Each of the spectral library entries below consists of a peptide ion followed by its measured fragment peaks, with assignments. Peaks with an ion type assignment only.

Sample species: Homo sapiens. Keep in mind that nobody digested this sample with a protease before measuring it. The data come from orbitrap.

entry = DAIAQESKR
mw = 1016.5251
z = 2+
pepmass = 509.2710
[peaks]
84.082,2 K-NH3 immonium
86.097,55 L/I immonium
101.072,1 Q immonium
157.134,3 int(AI-CO)
159.077,12 a2
175.119,10 y1
185.129,4 int(AI)
187.072,16 b2
272.160,4 a3
300.156,15 b3
315.172,1 y5-H2O^2
315.665,3 y5-NH3^2
371.194,2 b4
390.247,6 y3
519.289,12 y4
630.321,4 y5-NH3
647.349,34 y5
701.358,5 y6-NH3
718.384,100 y6
831.469,38 y7
//
Probability: 0.99